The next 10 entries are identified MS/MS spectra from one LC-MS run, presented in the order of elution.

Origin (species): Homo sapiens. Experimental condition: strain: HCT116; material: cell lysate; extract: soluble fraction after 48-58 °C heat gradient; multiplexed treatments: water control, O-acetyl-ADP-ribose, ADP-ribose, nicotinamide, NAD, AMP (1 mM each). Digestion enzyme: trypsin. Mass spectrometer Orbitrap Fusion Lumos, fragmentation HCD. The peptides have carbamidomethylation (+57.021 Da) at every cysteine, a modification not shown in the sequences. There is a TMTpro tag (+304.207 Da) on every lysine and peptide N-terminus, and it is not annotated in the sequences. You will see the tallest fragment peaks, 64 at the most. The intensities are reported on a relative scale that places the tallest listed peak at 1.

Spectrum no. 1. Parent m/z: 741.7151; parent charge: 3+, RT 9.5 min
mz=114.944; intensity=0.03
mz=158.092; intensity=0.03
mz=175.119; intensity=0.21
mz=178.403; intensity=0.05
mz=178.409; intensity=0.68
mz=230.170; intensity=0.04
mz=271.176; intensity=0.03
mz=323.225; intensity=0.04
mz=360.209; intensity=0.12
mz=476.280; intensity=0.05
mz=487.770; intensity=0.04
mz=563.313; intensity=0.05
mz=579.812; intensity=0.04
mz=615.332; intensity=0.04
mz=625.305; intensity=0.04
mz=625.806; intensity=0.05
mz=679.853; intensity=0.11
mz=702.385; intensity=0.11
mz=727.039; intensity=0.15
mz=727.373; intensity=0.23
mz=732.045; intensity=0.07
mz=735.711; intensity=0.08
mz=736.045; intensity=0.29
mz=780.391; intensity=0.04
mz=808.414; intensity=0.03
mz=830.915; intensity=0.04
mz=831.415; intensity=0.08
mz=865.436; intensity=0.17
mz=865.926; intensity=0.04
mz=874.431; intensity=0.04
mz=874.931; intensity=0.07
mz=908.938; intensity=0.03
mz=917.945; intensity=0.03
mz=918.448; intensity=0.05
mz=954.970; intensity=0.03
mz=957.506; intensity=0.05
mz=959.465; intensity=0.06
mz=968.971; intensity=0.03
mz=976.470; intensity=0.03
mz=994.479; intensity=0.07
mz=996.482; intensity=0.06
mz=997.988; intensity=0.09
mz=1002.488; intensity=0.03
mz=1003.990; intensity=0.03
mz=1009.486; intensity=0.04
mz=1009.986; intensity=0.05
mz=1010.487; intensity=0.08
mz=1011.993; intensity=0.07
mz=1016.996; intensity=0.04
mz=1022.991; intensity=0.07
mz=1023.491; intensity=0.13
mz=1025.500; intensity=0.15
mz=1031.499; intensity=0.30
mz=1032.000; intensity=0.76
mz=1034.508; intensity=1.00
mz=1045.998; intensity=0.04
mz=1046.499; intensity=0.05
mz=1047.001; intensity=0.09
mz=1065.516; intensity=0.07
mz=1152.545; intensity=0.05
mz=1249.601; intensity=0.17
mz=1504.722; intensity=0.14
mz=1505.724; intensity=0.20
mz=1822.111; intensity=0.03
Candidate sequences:
  GNSRPGTPSAEGGSTSSTLR | 99%
Annotated peaks: 175.119: y1 +R | 808.414: y8 | 865.436: y9 +G | 994.479: y10 +E | 1065.516: y11 +A | 1152.545: y12 +S | 1249.601: y13 +P | 625.305: y13++ | 1504.722: y16 +PGT | 476.280: b2 +GN | 563.313: b3 +S | 360.209: b4++ +R | 487.770: b7++ +PGT | 579.812: b9++ +PS | 615.332: b10++ +A | 679.853: b11++ +E | 780.391: b14++ +GGS | 830.915: b15++ +T | 874.431: b16++ +S | 917.945: b17++ +S | 158.092: y1-NH3 | 271.176: y2-NH3 | 976.470: y10-H2O | 702.385: b4-NH3 | 957.506: b7-NH3 | 908.938: b17-H2O++ | 959.465: b18-H2O++ | 735.711: precursor-H2O+++ | 736.045: precursor-NH3+++ | 625.806: y13++ isotope | 831.415: b15++ isotope | 874.931: b16++ isotope | 918.448: b17++ isotope | 1505.724: y16 isotope

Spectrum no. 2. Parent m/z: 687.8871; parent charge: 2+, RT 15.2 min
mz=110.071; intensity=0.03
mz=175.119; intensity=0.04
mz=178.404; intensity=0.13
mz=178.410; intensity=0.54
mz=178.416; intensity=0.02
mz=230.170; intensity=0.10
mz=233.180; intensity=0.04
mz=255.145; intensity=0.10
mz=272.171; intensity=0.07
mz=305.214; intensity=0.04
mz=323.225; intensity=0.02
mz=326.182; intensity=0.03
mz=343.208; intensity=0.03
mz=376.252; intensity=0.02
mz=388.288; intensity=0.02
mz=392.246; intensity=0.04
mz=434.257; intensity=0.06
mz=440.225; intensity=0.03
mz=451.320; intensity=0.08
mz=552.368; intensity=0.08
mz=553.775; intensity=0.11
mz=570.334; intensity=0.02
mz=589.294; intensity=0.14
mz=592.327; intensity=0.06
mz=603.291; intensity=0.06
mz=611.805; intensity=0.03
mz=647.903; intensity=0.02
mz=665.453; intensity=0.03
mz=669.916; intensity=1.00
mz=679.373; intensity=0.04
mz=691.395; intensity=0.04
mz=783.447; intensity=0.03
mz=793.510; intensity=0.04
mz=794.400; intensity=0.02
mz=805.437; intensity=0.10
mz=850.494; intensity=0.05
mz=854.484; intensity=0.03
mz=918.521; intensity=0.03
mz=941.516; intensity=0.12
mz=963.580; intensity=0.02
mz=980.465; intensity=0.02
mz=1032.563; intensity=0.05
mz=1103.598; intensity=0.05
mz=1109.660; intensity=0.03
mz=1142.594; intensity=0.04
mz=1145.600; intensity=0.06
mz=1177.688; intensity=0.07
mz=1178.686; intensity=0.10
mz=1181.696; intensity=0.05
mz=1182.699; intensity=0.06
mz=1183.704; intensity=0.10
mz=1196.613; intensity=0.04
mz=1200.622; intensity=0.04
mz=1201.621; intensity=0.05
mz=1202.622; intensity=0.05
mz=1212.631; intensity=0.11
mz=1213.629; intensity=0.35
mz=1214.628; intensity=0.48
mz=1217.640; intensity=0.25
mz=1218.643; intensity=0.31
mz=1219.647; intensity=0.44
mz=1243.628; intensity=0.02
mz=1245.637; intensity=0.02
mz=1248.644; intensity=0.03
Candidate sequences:
  ESAVNLNAPR | 90%
Annotated peaks: 175.119: y1 +R | 272.171: y2 +P | 343.208: y3 +A | 570.334: y5 +LN | 783.447: y7 +VN | 854.484: y8 +A | 941.516: y9 +S | 434.257: b1 +E | 592.327: b3 +SA | 691.395: b4 +V | 805.437: b5 +N | 918.521: b6 +L | 1032.563: b7 +N | 1103.598: b8 +A | 255.145: y2-NH3 | 326.182: y3-NH3 | 440.225: y4-NH3 | 679.373: precursor-NH3++ | 305.214: tag ion

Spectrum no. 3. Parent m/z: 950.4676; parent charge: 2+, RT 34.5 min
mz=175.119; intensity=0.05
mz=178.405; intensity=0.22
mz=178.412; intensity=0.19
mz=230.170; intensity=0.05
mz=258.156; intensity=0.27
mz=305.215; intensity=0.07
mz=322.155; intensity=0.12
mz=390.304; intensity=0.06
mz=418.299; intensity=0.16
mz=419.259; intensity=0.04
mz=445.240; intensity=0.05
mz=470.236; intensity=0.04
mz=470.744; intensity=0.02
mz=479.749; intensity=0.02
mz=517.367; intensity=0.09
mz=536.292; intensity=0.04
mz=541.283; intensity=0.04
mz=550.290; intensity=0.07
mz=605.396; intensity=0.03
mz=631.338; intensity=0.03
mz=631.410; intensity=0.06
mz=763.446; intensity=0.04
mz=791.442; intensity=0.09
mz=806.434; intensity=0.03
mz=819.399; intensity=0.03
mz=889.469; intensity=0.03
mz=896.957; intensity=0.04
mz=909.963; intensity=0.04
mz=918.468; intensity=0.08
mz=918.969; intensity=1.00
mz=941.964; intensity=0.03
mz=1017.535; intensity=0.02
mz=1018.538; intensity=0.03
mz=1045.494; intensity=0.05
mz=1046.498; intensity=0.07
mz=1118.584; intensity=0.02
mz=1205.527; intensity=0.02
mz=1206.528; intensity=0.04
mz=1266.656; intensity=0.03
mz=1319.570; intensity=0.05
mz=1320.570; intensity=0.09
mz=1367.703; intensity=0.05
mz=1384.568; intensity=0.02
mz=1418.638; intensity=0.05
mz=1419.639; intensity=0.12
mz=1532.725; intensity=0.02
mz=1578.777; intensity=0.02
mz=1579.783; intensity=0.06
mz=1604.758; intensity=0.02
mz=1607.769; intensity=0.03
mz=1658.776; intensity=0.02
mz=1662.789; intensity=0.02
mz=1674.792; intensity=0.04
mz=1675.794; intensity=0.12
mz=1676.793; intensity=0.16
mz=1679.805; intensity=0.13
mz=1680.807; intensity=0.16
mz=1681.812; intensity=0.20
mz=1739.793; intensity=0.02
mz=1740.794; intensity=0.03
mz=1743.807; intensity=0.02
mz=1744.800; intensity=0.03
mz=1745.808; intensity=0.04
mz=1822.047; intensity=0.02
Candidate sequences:
  LVNCPETFTPDM(ox)R | 90%
Annotated peaks: 175.119: y1 +R | 322.155: y2 +M(ox) | 418.299: b1 +L | 517.367: b2 +V | 631.410: b3 +N | 791.442: b4 +C | 1017.535: b6 +PE | 1118.584: b7 +T | 1578.777: b11 | 258.156: y2-CH4SO | 470.236: y4-CH4SO | 819.399: y7-CH4SO | 1045.494: y9-CH4SO | 1205.527: y10-CH4SO | 1319.570: y11-CH4SO | 1418.638: y12-CH4SO | 390.304: a1 | 763.446: a4 | 918.468: precursor-CH4SO++ | 305.215: tag ion

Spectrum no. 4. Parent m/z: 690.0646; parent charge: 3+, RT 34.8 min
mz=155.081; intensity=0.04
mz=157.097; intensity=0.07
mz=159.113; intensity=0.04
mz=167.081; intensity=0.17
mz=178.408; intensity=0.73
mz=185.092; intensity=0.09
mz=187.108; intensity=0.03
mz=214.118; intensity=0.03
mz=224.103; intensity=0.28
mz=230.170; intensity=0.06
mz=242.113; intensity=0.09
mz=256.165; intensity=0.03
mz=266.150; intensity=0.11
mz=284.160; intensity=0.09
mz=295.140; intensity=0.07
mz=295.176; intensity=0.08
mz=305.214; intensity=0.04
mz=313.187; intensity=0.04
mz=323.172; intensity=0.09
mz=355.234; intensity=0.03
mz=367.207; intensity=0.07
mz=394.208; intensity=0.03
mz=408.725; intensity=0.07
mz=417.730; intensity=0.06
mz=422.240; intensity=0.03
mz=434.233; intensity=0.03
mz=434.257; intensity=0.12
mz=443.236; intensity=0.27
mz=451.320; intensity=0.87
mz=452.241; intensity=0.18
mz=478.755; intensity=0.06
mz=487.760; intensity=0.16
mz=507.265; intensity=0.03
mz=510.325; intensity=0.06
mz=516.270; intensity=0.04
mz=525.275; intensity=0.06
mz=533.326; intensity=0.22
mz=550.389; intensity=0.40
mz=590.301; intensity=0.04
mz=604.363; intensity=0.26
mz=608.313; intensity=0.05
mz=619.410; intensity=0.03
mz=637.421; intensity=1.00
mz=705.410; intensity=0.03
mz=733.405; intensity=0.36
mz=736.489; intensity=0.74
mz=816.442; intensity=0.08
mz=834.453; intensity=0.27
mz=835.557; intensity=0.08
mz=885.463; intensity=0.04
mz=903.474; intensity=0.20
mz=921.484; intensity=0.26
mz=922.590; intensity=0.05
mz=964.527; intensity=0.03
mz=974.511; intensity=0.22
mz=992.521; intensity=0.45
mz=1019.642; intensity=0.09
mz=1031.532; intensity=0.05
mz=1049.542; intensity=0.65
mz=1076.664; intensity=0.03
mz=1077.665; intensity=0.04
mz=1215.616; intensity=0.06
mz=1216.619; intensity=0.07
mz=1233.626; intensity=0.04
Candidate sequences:
  EVAETSAGPSVVSVK | 99%
Annotated peaks: 451.320: y1 +K | 550.389: y2 +V | 637.421: y3 +S | 736.489: y4 +V | 835.557: y5 +V | 922.590: y6 +S | 1019.642: y7 +P | 510.325: y7++ | 1076.664: y8 +G | 434.257: b1 +E | 533.326: b2 +V | 604.363: b3 +A | 733.405: b4 +E | 834.453: b5 +T | 921.484: b6 +S | 992.521: b7 +A | 1049.542: b8 +G | 1233.626: b10 +PS | 619.410: y3-H2O | 816.442: b5-H2O | 903.474: b6-H2O | 974.511: b7-H2O | 1031.532: b8-H2O | 1215.616: b10-H2O | 705.410: a4 | 964.527: a7 | 155.081: GP internal | 157.097: PS-CO internal | 159.113: SV-CO internal | 167.081: PS-H2O internal | 185.092: PS internal | 187.108: SV internal | 224.103: GPS-H2O internal | 242.113: GPS internal | 266.150: PSV-H2O internal | 284.160: PSV internal | 305.214: tag ion | 1077.665: y8 isotope | 1216.619: b10-H2O isotope

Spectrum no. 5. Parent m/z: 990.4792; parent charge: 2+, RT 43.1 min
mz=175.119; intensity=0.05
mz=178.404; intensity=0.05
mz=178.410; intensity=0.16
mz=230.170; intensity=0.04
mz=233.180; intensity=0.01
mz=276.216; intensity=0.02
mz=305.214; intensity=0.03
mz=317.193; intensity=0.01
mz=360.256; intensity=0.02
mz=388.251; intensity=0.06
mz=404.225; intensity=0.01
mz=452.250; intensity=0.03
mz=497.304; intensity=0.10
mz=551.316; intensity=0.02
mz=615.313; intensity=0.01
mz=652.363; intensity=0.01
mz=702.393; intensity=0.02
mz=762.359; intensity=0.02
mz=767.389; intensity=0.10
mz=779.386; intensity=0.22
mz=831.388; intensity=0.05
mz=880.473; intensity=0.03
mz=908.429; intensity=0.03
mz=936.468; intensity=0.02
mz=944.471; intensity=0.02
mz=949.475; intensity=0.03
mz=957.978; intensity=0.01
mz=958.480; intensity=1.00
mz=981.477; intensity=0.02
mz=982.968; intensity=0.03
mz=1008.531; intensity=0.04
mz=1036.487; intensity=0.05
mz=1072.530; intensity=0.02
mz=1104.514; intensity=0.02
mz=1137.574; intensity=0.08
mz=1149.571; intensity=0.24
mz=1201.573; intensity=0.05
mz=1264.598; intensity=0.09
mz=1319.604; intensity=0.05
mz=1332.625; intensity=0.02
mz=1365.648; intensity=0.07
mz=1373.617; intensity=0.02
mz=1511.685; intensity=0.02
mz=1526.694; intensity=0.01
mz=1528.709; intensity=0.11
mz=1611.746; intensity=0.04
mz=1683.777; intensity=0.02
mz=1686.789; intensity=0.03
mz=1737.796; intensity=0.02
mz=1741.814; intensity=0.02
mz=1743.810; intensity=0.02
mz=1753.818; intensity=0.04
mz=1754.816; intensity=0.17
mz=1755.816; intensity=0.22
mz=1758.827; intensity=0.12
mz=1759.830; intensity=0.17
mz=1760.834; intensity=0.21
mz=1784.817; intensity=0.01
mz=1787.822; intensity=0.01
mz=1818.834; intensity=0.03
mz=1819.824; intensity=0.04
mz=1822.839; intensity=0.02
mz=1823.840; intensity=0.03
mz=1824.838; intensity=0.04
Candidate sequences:
  M(ox)YTDIQEPMFSAAR | 99%
Annotated peaks: 175.119: y1 +R | 317.193: y3 +AA | 404.225: y4 +S | 779.386: y7 +PMF | 908.429: y8 +E | 1036.487: y9 +Q | 1149.571: y10 +I | 1264.598: y11 +D | 1365.648: y12 +T | 1528.709: y13 +Y | 452.250: b1 +M(ox) | 615.313: b2 +Y | 831.388: b4 +TD | 944.471: b5 +I | 1072.530: b6 +Q | 1201.573: b7 +E | 762.359: y7-NH3 | 1511.685: y13-NH3 | 551.316: b2-CH4SO | 652.363: b3-CH4SO | 767.389: b4-CH4SO | 880.473: b5-CH4SO | 1008.531: b6-CH4SO | 1137.574: b7-CH4SO | 1787.822: b13-H2O | 958.480: precursor-CH4SO++ | 981.477: precursor-H2O++ | 305.214: tag ion

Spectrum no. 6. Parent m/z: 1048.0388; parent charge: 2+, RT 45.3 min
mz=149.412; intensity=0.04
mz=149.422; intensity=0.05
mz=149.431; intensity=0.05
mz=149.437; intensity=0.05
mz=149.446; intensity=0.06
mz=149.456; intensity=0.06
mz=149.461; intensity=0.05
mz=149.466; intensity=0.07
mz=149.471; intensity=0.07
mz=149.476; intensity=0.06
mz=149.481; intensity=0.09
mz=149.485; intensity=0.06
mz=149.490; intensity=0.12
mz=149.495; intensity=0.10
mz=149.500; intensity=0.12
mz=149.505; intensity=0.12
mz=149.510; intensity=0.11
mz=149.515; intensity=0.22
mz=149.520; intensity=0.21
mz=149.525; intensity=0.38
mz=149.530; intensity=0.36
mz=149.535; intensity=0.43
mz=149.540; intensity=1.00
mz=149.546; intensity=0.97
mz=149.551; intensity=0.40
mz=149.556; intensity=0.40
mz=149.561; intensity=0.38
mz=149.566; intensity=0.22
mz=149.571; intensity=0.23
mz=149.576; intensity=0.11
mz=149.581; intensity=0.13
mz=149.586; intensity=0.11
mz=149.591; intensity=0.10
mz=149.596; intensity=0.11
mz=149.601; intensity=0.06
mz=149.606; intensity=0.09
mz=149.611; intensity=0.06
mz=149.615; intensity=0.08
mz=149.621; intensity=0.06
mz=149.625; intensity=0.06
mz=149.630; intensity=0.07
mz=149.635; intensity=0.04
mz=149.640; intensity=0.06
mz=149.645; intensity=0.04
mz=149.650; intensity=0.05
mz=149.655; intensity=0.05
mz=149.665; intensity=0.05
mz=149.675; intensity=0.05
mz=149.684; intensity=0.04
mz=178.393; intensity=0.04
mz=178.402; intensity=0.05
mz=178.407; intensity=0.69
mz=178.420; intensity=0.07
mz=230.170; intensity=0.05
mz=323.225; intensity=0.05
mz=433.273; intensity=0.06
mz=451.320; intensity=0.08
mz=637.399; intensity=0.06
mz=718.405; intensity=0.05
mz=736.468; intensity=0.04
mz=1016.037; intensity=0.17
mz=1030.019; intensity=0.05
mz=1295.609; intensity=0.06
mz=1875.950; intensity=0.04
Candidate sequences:
  QGLDEM(ox)YSDVWK | 90%
Annotated peaks: 451.320: y1 +K | 637.399: y2 +W | 736.468: y3 +V | 433.273: b1 +Q | 718.405: b4 +GLD | 1295.609: b9-CH4SO | 1016.037: precursor-CH4SO++

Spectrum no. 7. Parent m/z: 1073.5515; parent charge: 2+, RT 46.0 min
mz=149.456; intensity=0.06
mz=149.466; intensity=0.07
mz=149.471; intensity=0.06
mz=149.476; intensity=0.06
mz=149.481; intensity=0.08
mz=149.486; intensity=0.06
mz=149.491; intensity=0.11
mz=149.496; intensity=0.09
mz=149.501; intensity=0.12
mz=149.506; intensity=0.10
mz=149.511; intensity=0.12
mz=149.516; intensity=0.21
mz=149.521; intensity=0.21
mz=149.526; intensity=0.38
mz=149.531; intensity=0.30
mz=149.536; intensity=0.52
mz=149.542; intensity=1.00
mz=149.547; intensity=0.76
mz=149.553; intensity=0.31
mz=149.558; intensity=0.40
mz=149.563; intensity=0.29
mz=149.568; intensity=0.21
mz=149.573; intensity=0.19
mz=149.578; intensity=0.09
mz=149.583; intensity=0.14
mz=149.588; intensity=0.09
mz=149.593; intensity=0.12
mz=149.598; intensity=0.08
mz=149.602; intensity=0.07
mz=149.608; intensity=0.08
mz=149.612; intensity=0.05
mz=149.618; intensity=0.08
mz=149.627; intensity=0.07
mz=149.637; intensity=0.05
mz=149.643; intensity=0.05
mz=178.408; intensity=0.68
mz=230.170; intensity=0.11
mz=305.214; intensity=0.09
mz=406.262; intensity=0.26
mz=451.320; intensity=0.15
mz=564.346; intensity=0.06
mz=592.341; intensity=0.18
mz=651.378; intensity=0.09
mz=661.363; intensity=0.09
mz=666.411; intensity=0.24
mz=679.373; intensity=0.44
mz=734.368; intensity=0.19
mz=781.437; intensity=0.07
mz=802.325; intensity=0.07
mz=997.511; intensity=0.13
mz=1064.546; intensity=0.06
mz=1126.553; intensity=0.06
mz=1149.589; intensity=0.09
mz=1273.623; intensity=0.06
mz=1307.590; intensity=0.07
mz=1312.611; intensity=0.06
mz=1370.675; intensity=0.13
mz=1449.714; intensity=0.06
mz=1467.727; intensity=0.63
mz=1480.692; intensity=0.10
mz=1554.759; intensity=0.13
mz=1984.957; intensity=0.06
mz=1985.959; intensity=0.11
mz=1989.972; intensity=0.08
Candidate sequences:
  TWSPPFESEDSQK | 99%
Annotated peaks: 451.320: y1 +K | 666.411: y3 +SQ | 781.437: y4 +D | 997.511: y6 +SE | 1126.553: y7 +E | 1273.623: y8 +F | 1370.675: y9 +P | 1467.727: y10 +P | 734.368: y10++ | 1554.759: y11 +S | 406.262: b1 +T | 592.341: b2 +W | 679.373: b3 +S | 1149.589: b7 | 1480.692: b10 +SED | 1449.714: y10-H2O | 661.363: b3-H2O | 564.346: a2 | 651.378: a3 | 1064.546: precursor-H2O++ | 305.214: tag ion

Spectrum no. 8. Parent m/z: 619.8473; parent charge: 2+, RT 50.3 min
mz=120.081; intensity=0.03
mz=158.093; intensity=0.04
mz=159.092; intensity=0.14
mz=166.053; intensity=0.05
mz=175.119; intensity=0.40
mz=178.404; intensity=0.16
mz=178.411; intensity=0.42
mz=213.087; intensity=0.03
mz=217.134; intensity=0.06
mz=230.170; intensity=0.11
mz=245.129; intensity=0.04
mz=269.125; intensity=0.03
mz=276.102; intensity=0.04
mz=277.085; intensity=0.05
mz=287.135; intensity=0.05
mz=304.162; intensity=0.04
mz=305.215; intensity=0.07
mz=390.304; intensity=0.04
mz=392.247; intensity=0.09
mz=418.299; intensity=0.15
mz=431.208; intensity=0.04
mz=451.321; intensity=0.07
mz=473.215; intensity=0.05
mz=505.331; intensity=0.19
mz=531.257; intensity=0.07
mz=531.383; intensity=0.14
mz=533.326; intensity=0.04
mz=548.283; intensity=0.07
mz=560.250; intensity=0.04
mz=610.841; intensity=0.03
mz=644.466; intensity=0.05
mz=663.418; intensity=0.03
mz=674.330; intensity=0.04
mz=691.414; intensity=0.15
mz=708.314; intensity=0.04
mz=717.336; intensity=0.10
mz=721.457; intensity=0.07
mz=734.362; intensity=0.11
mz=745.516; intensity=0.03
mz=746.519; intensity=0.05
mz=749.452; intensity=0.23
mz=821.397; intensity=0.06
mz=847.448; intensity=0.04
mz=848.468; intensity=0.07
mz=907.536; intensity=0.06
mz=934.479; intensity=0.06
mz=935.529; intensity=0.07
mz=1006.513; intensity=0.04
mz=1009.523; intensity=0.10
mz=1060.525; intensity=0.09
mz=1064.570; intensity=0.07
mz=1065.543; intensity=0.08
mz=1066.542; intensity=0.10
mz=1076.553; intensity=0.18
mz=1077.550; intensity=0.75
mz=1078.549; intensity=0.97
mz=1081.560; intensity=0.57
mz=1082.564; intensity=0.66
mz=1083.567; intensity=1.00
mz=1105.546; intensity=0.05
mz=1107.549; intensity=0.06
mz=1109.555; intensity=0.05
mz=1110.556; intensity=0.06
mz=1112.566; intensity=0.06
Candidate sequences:
  LLCPFER | 95%
Annotated peaks: 175.119: y1 +R | 304.162: y2 +E | 548.283: y4 +PF | 708.314: y5 +C | 821.397: y6 +L | 418.299: b1 +L | 531.383: b2 +L | 691.414: b3 +C | 935.529: b5 +PF | 1064.570: b6 +E | 158.093: y1-NH3 | 287.135: y2-NH3 | 531.257: y4-NH3 | 390.304: a1 | 663.418: a3 | 907.536: a5 | 610.841: precursor-H2O++ | 120.081: imm. F | 305.215: tag ion

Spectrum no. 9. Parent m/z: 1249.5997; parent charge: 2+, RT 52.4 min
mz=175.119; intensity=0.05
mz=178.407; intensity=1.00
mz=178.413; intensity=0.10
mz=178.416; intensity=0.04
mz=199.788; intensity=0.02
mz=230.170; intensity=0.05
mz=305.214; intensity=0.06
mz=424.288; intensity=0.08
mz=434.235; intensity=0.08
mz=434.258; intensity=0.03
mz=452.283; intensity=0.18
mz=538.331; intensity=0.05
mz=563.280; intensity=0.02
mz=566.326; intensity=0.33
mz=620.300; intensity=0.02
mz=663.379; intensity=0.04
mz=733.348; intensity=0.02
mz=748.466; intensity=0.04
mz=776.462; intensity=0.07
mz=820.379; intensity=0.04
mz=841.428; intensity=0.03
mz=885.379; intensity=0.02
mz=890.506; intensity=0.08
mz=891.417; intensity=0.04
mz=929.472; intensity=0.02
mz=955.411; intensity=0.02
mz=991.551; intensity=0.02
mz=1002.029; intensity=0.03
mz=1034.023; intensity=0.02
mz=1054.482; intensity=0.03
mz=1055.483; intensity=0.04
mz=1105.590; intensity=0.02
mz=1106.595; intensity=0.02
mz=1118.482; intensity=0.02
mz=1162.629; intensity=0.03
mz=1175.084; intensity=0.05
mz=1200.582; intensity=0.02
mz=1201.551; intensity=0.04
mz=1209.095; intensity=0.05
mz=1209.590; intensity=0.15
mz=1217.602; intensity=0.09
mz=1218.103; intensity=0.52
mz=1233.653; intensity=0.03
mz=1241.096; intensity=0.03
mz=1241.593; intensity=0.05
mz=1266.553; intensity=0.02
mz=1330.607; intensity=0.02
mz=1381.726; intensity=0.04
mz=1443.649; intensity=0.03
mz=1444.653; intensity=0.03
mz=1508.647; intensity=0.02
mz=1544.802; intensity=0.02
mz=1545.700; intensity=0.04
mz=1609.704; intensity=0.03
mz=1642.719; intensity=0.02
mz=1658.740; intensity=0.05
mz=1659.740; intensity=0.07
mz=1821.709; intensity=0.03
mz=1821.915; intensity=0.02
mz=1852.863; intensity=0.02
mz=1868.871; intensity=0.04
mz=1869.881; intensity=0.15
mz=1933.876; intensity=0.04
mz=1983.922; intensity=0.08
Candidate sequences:
  FNPLNTNQFYASSM(ox)EGTTR | 99%
Annotated peaks: 175.119: y1 +R | 434.235: y4 +GTT | 563.280: y5 +E | 955.411: y9 | 1118.482: y10 +Y | 452.283: b1 +F | 566.326: b2 +N | 663.379: b3 +P | 776.462: b4 +L | 890.506: b5 +N | 991.551: b6 +T | 1105.590: b7 +N | 1233.653: b8 +Q | 733.348: y7-CH4SO | 820.379: y8-CH4SO | 891.417: y9-CH4SO | 1054.482: y10-CH4SO | 1201.551: y11-CH4SO | 1443.649: y13-CH4SO | 1658.740: y15-CH4SO | 1868.871: y17-CH4SO | 424.288: a1 | 538.331: a2 | 748.466: a4 | 1217.602: precursor-CH4SO++ | 1241.096: precursor-NH3++ | 305.214: tag ion | 1106.595: b7 isotope | 1241.593: precursor-NH3++ isotope | 1444.653: y13-CH4SO isotope | 1659.740: y15-CH4SO isotope

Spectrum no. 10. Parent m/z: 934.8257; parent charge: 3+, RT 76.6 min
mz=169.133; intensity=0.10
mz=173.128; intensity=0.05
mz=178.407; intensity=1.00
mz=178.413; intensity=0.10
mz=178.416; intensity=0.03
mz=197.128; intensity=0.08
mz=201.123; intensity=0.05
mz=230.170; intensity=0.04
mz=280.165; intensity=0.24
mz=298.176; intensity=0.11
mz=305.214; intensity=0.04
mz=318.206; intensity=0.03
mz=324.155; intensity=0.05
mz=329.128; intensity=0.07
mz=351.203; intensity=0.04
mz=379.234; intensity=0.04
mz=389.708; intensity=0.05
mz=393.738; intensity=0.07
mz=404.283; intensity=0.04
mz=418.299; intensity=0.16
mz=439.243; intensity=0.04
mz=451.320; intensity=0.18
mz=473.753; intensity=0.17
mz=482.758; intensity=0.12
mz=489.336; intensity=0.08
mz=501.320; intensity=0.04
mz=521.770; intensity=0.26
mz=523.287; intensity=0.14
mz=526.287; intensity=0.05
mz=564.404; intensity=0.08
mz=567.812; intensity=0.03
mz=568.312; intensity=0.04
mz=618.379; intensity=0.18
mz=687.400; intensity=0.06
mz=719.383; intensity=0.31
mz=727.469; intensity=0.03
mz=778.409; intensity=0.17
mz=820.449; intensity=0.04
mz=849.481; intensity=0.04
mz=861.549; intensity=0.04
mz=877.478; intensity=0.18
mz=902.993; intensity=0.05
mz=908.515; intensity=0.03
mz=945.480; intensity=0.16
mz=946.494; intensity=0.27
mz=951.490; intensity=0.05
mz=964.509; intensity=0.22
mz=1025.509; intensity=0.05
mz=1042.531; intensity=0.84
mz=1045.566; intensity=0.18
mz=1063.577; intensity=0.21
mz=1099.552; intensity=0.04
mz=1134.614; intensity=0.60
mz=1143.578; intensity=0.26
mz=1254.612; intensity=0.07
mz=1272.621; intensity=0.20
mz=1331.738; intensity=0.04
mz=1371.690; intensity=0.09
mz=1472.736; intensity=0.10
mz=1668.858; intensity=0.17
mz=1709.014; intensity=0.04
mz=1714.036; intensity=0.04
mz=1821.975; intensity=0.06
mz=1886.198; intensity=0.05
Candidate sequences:
  LAECVSVAPVTVETPPEPGATAFR | 99%
Annotated peaks: 719.383: y7 | 945.480: y9 +PE | 1042.531: y10 +P | 521.770: y10++ | 1143.578: y11 +T | 1272.621: y12 +E | 1371.690: y13 +V | 1472.736: y14 +T | 1668.858: y16 +PV | 418.299: b1 +L | 489.336: b2 +A | 618.379: b3 +E | 778.409: b4 +C | 877.478: b5 +V | 964.509: b6 +S | 1063.577: b7 +V | 1134.614: b8 +A | 1025.509: y10-NH3 | 1254.612: y12-H2O | 946.494: b6-H2O | 1045.566: b7-H2O | 849.481: a5 | 169.133: PV-CO internal | 173.128: VT-CO internal | 197.128: PV internal | 201.123: VT internal | 280.165: PVT-H2O internal | 298.176: PVT internal | 324.155: PPE internal | 526.287: PVTVE internal | 305.214: tag ion